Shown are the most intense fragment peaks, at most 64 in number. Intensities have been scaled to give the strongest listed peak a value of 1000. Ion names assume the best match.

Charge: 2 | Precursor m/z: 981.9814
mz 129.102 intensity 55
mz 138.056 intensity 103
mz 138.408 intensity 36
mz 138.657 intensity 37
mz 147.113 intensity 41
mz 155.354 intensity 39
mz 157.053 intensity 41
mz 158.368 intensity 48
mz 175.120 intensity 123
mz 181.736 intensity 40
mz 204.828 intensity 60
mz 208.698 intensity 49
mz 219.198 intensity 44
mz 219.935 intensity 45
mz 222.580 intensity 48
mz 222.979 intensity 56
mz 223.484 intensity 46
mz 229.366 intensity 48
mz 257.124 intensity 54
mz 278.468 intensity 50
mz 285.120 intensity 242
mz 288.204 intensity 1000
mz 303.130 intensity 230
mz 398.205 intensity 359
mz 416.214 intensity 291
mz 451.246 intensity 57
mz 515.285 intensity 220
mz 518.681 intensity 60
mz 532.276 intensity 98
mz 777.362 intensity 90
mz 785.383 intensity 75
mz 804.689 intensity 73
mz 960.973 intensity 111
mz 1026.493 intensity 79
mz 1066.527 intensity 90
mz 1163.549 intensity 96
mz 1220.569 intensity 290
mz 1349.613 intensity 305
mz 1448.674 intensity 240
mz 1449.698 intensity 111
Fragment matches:
mz,ion
175.120,y1 +R
288.204,y2 +I
532.276,y4 +ED
1026.493,y8
1163.549,y9 +H
1220.569,y10 +G
1349.613,y11 +E
1448.674,y12 +V
303.130,b3 +[+43.0058]-TGT
416.214,b4 +I
515.285,b5 +V
1066.527,b10
285.120,b3-18
398.205,b4-18
Candidate: [+43.0058]-TGTIVVEGHELHDEDIR
ID confidence: 99%
Not ruled out: none
PTMs: carbamylation on the N-terminus; Elemental formula: C82H131N25O31; Calculated mass: 1961.9443 Da; Mass error: +2.0 ppm; Cleavages seen: 11 of 16

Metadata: Biological source: Homo sapiens. The sample: strain: HEK293T; material: cells; method: Q Exactive, data-dependent MS/MS. Proteins were cut into peptides with trypsin. Note that fragmentation was by HCD.